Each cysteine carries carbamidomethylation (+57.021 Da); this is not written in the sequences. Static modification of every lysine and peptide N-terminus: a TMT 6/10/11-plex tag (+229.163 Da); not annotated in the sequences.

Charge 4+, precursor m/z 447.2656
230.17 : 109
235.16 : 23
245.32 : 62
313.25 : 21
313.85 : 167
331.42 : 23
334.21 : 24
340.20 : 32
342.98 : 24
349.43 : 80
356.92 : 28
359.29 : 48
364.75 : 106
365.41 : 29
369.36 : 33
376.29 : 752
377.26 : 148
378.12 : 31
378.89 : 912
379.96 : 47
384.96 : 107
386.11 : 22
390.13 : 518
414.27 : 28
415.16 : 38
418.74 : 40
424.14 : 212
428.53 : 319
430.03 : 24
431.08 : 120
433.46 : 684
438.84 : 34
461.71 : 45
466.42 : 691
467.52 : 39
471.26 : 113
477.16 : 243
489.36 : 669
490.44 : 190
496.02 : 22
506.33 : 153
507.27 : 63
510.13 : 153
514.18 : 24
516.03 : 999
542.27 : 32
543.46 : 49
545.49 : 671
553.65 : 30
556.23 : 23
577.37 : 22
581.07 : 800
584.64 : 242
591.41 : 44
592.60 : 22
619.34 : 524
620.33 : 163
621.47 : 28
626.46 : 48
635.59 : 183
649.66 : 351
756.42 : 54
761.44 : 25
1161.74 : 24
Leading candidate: EFIHVYAAHLK
ID confidence: 0.99
Alternative assignments: none
Elemental formula: C80[13C]8H134N18[15N]2O19
Calculated mass: 1785.0343 Da
Cleavages seen: 9 of 10
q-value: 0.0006
Protein match: 40S ribosomal protein S19-1 (PAPYR_9405, A0ABQ8UC38)
Location: 23-33
Protein's organism: Paratrimastix pyriformis
Observed mass: 1785.033 Da
Peptide ends: one end was not made by the enzyme
Order not fixed by the main ion series: E1-F2
Matched peaks: y2 2+ 245.32, y3 2+ 313.85, y4 2+ 349.43, y1 376.29, y1 iso1 377.26, b4 2+ 378.89, y5 2+ 384.96, y8 3+ 390.13, b5 2+ 428.53, b9 3+ 433.46, y6 2+ 466.42, y2-H2O or b10 3+ 471.26, y2 489.36, y2 iso1 490.44, b2 506.33, b2 iso1 507.27, b6 2+ 510.13, y7 2+ 516.03, b7 2+ 545.49, b8 2+ 581.07, y8 2+ 584.64, a3 591.41, b3 619.34, b3 iso1 620.33, y3 626.46, b9 2+ 649.66, b4 756.42

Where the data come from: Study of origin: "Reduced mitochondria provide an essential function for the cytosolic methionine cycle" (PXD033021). The sample was taken from Paratrimastix pyriformis. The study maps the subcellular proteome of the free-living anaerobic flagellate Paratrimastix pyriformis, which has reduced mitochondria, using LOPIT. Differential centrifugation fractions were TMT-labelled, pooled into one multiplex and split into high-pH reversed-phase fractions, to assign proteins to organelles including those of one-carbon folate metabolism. Conditions of this sample: material: cells; tmt channels: differential centrifugation subcellular fractions (LOPIT). Proteins were proteolysed with trypsin. Tandem mass spectra were obtained on Orbitrap Fusion by means of CID fragmentation. Fragment tolerance: 0.5 m/z.